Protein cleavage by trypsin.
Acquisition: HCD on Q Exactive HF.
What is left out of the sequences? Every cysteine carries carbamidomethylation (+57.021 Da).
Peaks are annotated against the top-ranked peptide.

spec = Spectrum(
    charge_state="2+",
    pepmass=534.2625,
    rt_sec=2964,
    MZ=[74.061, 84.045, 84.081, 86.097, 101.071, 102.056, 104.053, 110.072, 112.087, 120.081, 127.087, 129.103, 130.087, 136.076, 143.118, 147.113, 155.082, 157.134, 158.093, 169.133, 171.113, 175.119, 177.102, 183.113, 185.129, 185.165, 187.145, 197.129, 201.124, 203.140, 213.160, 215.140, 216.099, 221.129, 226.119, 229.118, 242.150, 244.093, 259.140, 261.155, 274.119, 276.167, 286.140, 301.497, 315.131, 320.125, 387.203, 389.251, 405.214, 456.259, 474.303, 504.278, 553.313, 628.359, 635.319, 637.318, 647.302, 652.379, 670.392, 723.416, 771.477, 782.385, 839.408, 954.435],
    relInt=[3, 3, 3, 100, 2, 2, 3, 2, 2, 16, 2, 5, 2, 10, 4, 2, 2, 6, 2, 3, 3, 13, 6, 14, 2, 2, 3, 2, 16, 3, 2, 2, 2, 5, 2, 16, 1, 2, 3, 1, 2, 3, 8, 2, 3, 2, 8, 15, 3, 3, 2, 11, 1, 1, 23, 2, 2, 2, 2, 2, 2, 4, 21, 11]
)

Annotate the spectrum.
y1 = 175.12, y2 = 276.17, y3 = 389.25, y4 = 504.28, y5 = 635.32, y6 = 782.39, y7 = 839.41, y8 = 954.44, b2 = 229.12, b3 = 286.14, y1-NH3 = 158.09, y2-NH3 = 259.14, a2 = 201.12, internal-LT-CO = 187.15, internal-LT-H2O = 197.13, internal-LT = 215.14, internal-DGF = 320.13, immonium T = 74.06, immonium L/I = 86.10, immonium M = 104.05, immonium R-NH3 = 112.09, immonium F = 120.08

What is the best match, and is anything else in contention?
LDGFMDLTR
Assignment confidence: 0.99

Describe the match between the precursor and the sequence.
With a calculated m/z of 534.2631, the error comes to -1.2 ppm.

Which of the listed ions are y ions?
y1, y2, y3, y4, y5, y6, y7 and y8.

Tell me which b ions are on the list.
b2 and b3.